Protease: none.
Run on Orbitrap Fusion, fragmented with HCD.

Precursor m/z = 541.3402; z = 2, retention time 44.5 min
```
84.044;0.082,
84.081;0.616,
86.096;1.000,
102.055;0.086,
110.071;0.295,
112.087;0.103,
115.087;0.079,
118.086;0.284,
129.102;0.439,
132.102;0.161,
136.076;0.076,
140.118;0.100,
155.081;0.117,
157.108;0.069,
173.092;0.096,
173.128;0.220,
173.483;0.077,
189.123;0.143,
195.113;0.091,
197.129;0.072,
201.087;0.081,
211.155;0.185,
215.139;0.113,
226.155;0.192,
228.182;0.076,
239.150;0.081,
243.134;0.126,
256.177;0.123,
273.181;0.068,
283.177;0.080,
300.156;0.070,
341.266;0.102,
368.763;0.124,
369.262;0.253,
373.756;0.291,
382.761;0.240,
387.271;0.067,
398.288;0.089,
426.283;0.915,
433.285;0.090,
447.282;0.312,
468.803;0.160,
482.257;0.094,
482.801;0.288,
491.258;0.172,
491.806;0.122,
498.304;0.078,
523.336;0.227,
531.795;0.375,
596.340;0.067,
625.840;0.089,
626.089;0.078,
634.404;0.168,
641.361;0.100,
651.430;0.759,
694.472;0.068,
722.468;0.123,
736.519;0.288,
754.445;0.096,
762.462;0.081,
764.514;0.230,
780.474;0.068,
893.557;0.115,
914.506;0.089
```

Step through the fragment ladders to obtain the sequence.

The neutral mass is 1080.666 Da for the 2+ precursor at m/z 541.3402.

The b-ion series, read from the N-terminus, with a start of 1.007 (one proton):
b2 256.177: +255.170 = a gap that could be R + V
b3 369.262: +113.085 = L/I
b4 426.283: +57.021 = G
b5 523.336: +97.053 = P
b6 651.430: +128.094 = K
b7 764.514: +113.084 = L/I
b8 893.557: +129.043 = E
Last b -> MH+ - H2O (whole peptide): 170.11 = a gap that could be A + V, or G + L/I

These steps get as far as [255.170 Da]LGPKLE[170.11 Da], leaving the gaps open. L is written for L/I.

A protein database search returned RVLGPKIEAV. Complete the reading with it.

255.170: RV, 255.170 by calculation
170.11: AV, 170.106 by calculation
Whole peptide: calculated 1080.666 Da, measured 1080.666.

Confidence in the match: 0.99
What each peak is: 86.096 (L/I immonium), 426.283 (b(4)), 651.430 (b(6)), 84.081 (K-NH3 immonium), 447.282 (b(8) 2+), 373.756 (b(7)-H2O 2+), 736.519 (a(7)), 482.801 (b(9) 2+), 118.086 (y(1)), 369.262 (b(3)), 382.761 (b(7) 2+), 764.514 (b(7)), 523.336 (b(5)), 226.155 (internal PK), 634.404 (b(6)-NH3), 189.123 (y(2)), 243.134 (internal IE), 256.177 (b(2)), 155.081 (internal GP), 893.557 (b(8)), 215.139 (internal IE-CO), 112.087 (R-NH3 immonium), 341.266 (a(3)), 173.092 (internal EA-CO), 398.288 (a(4)), 102.055 (E immonium), 84.044 (E-H2O immonium), 201.087 (internal EA), 239.150 (b(2)-NH3), 283.177 (internal GPK), 228.182 (a(2)), 300.156 (y(3)-H2O)